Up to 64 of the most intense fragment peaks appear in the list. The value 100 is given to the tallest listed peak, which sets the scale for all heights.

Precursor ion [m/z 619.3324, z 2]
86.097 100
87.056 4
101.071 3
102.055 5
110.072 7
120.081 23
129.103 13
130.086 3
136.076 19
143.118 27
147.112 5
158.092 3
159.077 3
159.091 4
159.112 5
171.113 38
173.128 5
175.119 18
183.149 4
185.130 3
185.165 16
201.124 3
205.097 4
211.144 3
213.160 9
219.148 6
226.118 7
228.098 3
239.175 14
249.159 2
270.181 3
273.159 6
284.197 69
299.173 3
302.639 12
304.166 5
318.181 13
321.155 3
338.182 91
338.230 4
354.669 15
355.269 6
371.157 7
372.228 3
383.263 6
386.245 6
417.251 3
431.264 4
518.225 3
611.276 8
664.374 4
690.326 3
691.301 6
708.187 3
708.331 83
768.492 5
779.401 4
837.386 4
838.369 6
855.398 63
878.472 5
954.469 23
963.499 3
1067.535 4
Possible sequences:
- GLLVFPSADYR (very strong, 99%)
Mods: none
Formula: C58H88N14O16
Explained intensity: 77%
Backbone bonds with an ion: 7 of 10
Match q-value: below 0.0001
From protein: Hsp70 binding protein (EmuJ_000825450, A0A068YEL4)
Protein's organism: Echinococcus multilocularis
What each peak is:
86.097 100 imm. L/I
87.056 4 n/a
101.071 3 n/a
102.055 5 n/a
110.072 7 n/a
120.081 23 imm. F
129.103 13 n/a
130.086 3 n/a
136.076 19 imm. Y
143.118 27 a2
147.112 5 n/a
158.092 3 y1-NH3
159.077 3 int. SA
159.091 4 n/a
159.112 5 n/a
171.113 38 b2
173.128 5 n/a
175.119 18 y1
183.149 4 n/a
185.130 3 n/a
185.165 16 int. LV-CO
201.124 3 n/a
205.097 4 n/a
211.144 3 n/a
213.160 9 int. LV
219.148 6 n/a
226.118 7 n/a
228.098 3 n/a
239.175 14 n/a
249.159 2 n/a
270.181 3 n/a
273.159 6 n/a
284.197 69 b3
299.173 3 n/a
302.639 12 n/a
304.166 5 n/a
318.181 13 n/a
321.155 3 y2-NH3
338.182 91 y2
338.230 4 n/a
354.669 15 y6++
355.269 6 a4
371.157 7 int. PSAD
372.228 3 n/a
383.263 6 b4
386.245 6 n/a
417.251 3 n/a
431.264 4 n/a
518.225 3 n/a
611.276 8 y5
664.374 4 n/a
690.326 3 y6-H2O
691.301 6 y6-NH3
708.187 3 n/a
708.331 83 y6
768.492 5 n/a
779.401 4 n/a
837.386 4 y7-H2O
838.369 6 y7-NH3
855.398 63 y7
878.472 5 n/a
954.469 23 y8
963.499 3 n/a
1067.535 4 n/a

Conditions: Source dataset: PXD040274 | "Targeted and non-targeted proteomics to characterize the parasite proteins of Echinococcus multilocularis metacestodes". Sample source (organism): Echinococcus multilocularis. Sample conditions: material: metacestode vesicle tissue; method: nanoLC C18, Q Exactive, data-dependent label-free. Protein digestion was performed with trypsin. Tandem mass spectra were obtained by HCD.